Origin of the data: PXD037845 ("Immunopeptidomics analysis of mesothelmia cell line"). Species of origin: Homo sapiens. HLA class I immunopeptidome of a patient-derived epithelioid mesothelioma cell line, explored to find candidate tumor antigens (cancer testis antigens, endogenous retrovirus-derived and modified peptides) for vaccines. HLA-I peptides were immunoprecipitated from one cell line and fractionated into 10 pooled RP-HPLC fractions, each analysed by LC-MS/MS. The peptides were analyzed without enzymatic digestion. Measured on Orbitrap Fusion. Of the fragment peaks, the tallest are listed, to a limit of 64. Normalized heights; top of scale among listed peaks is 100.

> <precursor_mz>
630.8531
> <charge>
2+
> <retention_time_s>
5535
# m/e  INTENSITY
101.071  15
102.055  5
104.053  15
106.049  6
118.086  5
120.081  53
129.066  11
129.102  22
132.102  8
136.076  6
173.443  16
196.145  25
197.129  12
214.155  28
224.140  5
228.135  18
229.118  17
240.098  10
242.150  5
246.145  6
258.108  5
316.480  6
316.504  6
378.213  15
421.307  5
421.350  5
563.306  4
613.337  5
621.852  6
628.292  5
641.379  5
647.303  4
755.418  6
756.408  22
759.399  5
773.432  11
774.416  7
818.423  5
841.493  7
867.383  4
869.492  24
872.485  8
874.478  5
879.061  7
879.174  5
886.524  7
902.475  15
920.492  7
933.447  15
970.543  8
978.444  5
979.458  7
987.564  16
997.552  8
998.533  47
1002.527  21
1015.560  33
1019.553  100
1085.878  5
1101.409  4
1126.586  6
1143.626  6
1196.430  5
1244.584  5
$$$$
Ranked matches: {"QIFLRDIEQV": "secure, 99%"}
Modified residues: none
Formula: C57H93N15O17
Calculated monoisotopic mass: 1259.6874 Da
Matched intensity: 66%
Bond coverage: 7 of 9
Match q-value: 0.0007
Species: Homo sapiens
Residues whose order the peaks leave open: Q1-I2, R5-D6
Labelled peaks:
- y1+, 118.086
- y2+, 246.145
- y6+, 759.399
- y7+, 872.485
- y8+, 1019.553
- b2+, 242.150
- b6+, 773.432
- b7+, 886.524
- b8+, 1015.560
- b9+, 1143.626
- y2-H2O+, 228.135
- y2-NH3+, 229.118
- y8-NH3+, 1002.527
- b2-H2O+, 224.140
- b5-NH3+, 641.379
- b6-H2O+, 755.418
- b6-NH3+, 756.408
- b6-H2O++, 378.213
- b7-NH3+, 869.492
- b8-H2O+, 997.552
- b8-NH3+, 998.533
- b9-NH3+, 1126.586
- b9-H2O++, 563.306
- a1+, 101.071
- a2+, 214.155
- a8+, 987.564
- p-H2O++, 621.852
- EQ-H2O internal, 240.098
- EQ internal, 258.108
- imm(E), 102.055
- imm(F), 120.081